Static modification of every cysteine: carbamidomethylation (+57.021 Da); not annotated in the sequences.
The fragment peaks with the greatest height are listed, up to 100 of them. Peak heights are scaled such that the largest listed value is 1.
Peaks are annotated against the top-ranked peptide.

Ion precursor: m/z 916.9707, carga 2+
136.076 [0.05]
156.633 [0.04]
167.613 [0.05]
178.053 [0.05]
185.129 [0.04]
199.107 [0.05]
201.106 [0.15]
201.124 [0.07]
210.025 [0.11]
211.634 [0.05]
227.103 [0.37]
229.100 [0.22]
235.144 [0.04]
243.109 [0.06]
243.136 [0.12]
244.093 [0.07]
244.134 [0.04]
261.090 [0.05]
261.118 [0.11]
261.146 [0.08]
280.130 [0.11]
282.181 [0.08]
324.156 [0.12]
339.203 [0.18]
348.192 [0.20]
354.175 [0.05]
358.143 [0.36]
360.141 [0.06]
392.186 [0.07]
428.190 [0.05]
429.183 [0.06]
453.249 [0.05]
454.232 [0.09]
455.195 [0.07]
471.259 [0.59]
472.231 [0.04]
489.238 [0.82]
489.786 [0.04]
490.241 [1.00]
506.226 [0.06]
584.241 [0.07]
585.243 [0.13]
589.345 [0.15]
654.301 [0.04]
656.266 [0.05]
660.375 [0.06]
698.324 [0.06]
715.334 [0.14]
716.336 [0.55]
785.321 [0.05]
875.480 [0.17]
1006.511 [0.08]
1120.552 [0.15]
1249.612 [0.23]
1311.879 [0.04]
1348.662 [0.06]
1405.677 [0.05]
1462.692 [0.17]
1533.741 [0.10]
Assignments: 589.345 y5, 660.375 y6, 875.480 y8, 1006.511 y9, 1120.552 y10, 1249.612 y11, 1348.662 y12, 1405.677 y13, 1462.692 y14, 1533.741 y15, 201.124 b2, 282.181 b3-18
Candidate: ISVAGGVENMSQAPFAVR
Conf.: very high
Modifications: none
Molecular formula: C79H129N23O25S
Theoretical neutral mass: 1831.9251 Da
Precursor mass error: +1.0 ppm
Matched intensity: 17%
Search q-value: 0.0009
Precursor neutral mass: 1831.927 Da
Residues whose order the peaks leave open: I1-S2, S11-Q12, P14-R18

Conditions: The peptides come from proteins digested with trypsin. The instrument was Q Exactive, and the fragmentation method was HCD.